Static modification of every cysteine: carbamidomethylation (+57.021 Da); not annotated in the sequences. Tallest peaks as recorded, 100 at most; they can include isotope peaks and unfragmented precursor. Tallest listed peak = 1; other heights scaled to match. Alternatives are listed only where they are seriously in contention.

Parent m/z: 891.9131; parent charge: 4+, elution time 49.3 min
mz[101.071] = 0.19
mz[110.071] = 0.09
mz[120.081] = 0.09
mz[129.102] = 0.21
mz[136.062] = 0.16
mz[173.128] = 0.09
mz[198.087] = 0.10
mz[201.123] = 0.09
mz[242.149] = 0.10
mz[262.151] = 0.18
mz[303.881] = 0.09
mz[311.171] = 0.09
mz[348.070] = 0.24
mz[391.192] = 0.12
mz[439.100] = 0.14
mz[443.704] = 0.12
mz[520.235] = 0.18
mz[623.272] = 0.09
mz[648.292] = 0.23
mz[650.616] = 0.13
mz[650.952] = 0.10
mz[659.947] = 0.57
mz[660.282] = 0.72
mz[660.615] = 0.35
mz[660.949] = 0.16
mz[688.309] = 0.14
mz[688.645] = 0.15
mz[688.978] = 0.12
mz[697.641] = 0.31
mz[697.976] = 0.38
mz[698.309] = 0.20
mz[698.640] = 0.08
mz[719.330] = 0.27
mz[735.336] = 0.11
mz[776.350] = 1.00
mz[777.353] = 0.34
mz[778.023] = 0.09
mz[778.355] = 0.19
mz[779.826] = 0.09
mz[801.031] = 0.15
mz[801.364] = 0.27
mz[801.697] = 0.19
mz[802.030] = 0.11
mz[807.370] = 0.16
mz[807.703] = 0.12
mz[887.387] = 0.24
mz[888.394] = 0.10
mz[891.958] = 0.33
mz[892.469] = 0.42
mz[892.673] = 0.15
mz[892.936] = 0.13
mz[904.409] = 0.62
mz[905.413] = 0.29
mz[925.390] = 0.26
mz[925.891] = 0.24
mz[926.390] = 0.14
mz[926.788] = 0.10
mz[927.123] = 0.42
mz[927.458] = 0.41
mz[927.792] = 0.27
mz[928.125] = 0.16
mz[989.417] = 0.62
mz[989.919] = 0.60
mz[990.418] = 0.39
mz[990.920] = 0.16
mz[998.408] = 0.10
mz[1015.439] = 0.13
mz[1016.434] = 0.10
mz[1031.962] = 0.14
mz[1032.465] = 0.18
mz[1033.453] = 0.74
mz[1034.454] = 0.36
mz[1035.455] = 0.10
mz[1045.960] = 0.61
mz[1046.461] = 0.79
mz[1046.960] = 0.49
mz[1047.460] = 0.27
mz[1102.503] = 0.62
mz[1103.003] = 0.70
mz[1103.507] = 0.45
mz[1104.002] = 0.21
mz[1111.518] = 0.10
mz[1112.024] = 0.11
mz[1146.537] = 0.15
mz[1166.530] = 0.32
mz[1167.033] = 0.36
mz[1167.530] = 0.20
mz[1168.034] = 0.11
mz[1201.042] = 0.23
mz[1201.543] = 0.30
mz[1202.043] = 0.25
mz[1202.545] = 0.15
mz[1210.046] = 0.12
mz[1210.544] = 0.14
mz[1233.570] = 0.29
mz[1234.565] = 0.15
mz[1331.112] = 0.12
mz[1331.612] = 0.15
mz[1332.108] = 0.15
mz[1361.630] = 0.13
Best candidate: LMAEREYGSCSHHYQQLLQSLEQGAQEESR
Certainty: 99%
Modified residues: only the fixed ones | Chemical formula: C148H230N46O53S2 | Bonds covered: 15 of 29 | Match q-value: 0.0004 | Protein match: Plectin (PLEC, Q15149) | Protein's organism: Homo sapiens | Residues the ladder does not order: L1-H13, Y14-Q15, S29-R30
Marked peaks: 101.07 -> Q immonium, 110.07 -> H immonium, 173.13 -> internal SL-CO, 201.12 -> internal SL, 242.15 -> internal QL, 262.15 -> y2, 391.19 -> y3, 443.70 -> y8-H2O^2, 520.24 -> y4, 648.29 -> y5, 659.95 -> b16^3, 660.28 -> b16^3 M+1, 660.62 -> b16^3 M+2, 660.95 -> b16^3 M+3, 697.64 -> b17^3, 697.98 -> b17^3 M+1, 698.31 -> b17^3 M+2, 698.64 -> b17^3 M+3, 719.33 -> y6, 735.34 -> b18^3, 776.35 -> y7, 777.35 -> y7 M+1, 778.02 -> b19^3, 778.36 -> b19^3 M+1, 779.83 -> b13^2, 887.39 -> y8-NH3, 888.39 -> y8-NH3 M+1, 904.41 -> y8, 905.41 -> y8 M+1, 925.39 -> b15^2, 925.89 -> b15^2 M+1, 926.39 -> b15^2 M+2, 989.42 -> b16^2, 989.92 -> b16^2 M+1, 990.42 -> b16^2 M+2, 990.92 -> b16^2 M+3, 1015.44 -> y9-H2O, 1016.43 -> y9-H2O M+1, 1033.45 -> y9, 1034.45 -> y9 M+1, 1035.46 -> y9 M+2, 1045.96 -> b17^2, 1046.46 -> b17^2 M+1, 1046.96 -> b17^2 M+2, 1047.46 -> b17^2 M+3, 1102.50 -> b18^2, 1103.00 -> b18^2 M+1, 1103.51 -> b18^2 M+2, 1104.00 -> b18^2 M+3, 1146.54 -> y10, 1166.53 -> b19^2, 1167.03 -> b19^2 M+1, 1167.53 -> b19^2 M+2, 1168.03 -> b19^2 M+3, 1201.04 -> b20-H2O^2, 1201.54 -> b20-H2O^2 M+1, 1202.04 -> b20-H2O^2 M+2, 1202.55 -> b20-H2O^2 M+3, 1210.05 -> b20^2, 1210.54 -> b20^2 M+1, 1233.57 -> y11, 1234.57 -> y11 M+1, 1331.11 -> b22^2, 1331.61 -> b22^2 M+1, 1332.11 -> b22^2 M+2, 1361.63 -> y12

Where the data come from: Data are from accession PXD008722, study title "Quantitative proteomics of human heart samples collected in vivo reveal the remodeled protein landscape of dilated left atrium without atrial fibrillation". The sample analysed here came from Homo sapiens. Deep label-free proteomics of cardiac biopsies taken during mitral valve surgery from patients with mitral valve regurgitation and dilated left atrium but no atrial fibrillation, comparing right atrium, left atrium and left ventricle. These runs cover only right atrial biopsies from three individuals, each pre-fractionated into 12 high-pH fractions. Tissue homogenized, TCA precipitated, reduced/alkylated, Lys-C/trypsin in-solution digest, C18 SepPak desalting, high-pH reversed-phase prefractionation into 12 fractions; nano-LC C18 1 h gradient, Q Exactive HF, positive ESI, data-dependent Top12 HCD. The protease here was trypsin. Fragmentation type: HCD.